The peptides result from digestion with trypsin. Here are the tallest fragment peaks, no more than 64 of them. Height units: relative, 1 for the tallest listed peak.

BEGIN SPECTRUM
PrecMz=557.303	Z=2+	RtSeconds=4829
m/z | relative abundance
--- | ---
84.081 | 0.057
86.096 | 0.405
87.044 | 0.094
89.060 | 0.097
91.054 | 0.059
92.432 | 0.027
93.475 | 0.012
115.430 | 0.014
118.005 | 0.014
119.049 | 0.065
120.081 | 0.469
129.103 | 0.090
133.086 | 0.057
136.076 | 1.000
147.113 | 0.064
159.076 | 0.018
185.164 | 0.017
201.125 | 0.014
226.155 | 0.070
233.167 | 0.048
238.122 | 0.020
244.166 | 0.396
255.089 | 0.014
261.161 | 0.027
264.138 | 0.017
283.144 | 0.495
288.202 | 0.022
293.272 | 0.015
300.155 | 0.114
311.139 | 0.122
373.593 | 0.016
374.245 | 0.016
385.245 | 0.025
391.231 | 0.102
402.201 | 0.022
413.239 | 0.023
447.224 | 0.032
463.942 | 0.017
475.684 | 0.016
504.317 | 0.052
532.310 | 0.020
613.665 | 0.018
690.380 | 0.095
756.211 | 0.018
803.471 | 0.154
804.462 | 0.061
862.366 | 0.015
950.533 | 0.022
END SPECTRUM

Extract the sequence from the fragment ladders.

Neutral precursor mass: 1112.591 Da, from m/z 557.303 at charge 2+.

y-ion series, C-terminus onward, starting at 19.018 (water plus a proton):
y1 147.113: +128.095 = K
y2 244.166: +97.053 = P
y3 391.231: +147.065 = F
y4 504.317: +113.086 = L/I
y 690.380: +186.063 = possibly W, or A + D, or E + G
y 803.471: +113.091 = L/I
y 950.533: +147.062 = F
Mass difference, last y ion to MH+: 163.07 = Y

Result: YFL<186.063>LFPK, incomplete where a mass is shown. I and L are not distinguished.

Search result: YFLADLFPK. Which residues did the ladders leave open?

Gap 186.063 -> AD (186.064)
Peptide mass: 1112.591 Da (calculated).

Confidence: firm, 99%
Interpreted peaks: [(84.081, "imm. K-NH3"), (86.096, "imm. L/I"), (120.081, "imm. F"), (129.103, "y1-H2O"), (136.076, "imm. Y"), (147.113, "y1"), (226.155, "y2-H2O"), (233.167, "int FL-CO"), (244.166, "y2"), (261.161, "int FL"), (283.144, "a2"), (300.155, "int LAD"), (311.139, "b2"), (391.231, "y3"), (413.239, "int LADL"), (447.224, "int FLAD"), (504.317, "y4"), (690.380, "y6"), (803.471, "y7"), (804.462, "y7 M+1"), (950.533, "y8")]